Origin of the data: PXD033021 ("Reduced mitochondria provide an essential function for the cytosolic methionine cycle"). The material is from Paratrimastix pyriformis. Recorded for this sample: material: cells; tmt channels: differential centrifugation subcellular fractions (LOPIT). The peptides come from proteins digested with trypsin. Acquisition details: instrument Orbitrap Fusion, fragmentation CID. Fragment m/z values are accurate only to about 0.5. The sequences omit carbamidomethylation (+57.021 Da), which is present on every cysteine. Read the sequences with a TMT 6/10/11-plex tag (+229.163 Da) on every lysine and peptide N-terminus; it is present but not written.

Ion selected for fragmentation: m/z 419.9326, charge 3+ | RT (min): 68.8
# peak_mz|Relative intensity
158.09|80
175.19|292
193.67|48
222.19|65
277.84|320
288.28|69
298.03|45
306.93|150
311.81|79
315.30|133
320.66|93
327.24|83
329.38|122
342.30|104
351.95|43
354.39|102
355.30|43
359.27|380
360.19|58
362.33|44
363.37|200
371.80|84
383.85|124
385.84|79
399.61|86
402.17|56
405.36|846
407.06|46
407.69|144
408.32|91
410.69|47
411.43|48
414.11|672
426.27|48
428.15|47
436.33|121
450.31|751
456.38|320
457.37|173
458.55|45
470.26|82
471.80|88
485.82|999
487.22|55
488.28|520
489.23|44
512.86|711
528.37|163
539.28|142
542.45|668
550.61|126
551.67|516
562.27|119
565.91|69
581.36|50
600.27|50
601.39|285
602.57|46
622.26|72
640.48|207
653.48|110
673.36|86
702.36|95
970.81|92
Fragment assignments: y1 +R (175.19), y2 +L (288.28), y3 +A (359.27), y4 +E (488.28), y5 +I (601.39), y6 +T (702.36), y6(2+) (351.95), y7(2+) +L (408.32), b1(2+) +R (193.67), b2(2+) +G (222.19), b4(2+) +LT (329.38), b5(2+) +I (385.84), b6(2+) +E (450.31), b7 +A (970.81), b7(2+) (485.82), b8(2+) +L (542.45), y1-17 (158.09), y3-17 (342.30), b2-17 (426.27), b3-17 (539.28), a3 (528.37), prec-18(3+) (414.11), y3 isotope (360.19), y4 isotope (489.23), y5 isotope (602.57)
Best candidate: RGLTIEALR
Est. probability: 0.99
Modified residues: only the fixed ones | Molecular formula: C52[13C]4H101N16[15N]O15 | Calculated monoisotopic mass: 1256.7768 Da | Precursor error: -0.6 ppm | Matched intensity: 51% | Cleavages seen: 8 of 8 | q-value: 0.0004 | From protein: glutamate--tRNA ligase (PAPYR_6554, A0ABQ8UM84) | Measured neutral mass: 1256.776 Da | Order not shown by the fragments: none